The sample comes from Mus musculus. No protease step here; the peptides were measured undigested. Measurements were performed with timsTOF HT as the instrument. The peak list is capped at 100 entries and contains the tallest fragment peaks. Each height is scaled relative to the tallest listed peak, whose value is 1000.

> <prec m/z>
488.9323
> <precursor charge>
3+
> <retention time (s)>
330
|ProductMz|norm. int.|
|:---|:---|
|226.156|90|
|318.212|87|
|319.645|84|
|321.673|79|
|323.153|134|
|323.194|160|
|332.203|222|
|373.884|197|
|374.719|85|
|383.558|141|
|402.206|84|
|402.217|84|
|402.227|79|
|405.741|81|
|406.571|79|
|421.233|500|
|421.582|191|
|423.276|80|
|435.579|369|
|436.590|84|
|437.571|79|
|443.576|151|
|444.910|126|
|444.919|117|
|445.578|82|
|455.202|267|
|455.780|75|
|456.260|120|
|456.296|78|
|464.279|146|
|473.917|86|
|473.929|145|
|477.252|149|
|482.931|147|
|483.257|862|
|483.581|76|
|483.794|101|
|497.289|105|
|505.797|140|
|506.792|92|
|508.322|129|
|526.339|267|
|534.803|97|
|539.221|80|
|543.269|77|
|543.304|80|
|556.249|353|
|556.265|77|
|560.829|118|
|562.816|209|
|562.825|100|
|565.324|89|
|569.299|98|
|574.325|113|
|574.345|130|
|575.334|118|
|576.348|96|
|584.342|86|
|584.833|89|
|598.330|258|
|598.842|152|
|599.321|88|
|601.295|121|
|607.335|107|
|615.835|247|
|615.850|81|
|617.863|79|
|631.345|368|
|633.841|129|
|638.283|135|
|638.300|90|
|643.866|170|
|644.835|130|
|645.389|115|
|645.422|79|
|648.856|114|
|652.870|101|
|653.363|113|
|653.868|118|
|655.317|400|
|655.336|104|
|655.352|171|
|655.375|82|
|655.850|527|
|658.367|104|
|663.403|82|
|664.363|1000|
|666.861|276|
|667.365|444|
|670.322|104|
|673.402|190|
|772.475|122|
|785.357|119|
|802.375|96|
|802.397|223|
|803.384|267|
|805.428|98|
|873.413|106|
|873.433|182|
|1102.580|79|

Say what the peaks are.
455.20 is y5, 556.25 is y6 +T, 655.32 is y7 +V, 802.38 is y8 +F, 873.41 is y9 +A, 1102.58 is y11 +TK, 615.84 is y12++ +K, 664.36 is y13++ +P, 663.40 is b6, 332.20 is b6++, 405.74 is b7++ +F, 505.80 is b9++ +VT, 574.33 is b10++ +H, 631.35 is b12++ +GG, 666.86 is b13++ +A, 539.22 is y6-NH3, 638.28 is y7-NH3, 319.65 is y7-NH3++, 785.36 is y8-NH3, 543.27 is y11-NH3++, 655.35 is y13-H2O++, 655.85 is y13-NH3++, 574.35 is b5-H2O, 575.33 is b5-NH3, 645.39 is b6-H2O, 323.19 is b6-H2O++, 565.32 is b10-H2O++, 482.93 is prec-H2O+++, 483.26 is prec-NH3+++, 226.16 is int. PK, 526.34 is int. PKTKA, 673.40 is int. PKTKAF, 667.37 is b13++ iso1

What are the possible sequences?
* HPKTKAFVTHGGAN 0.99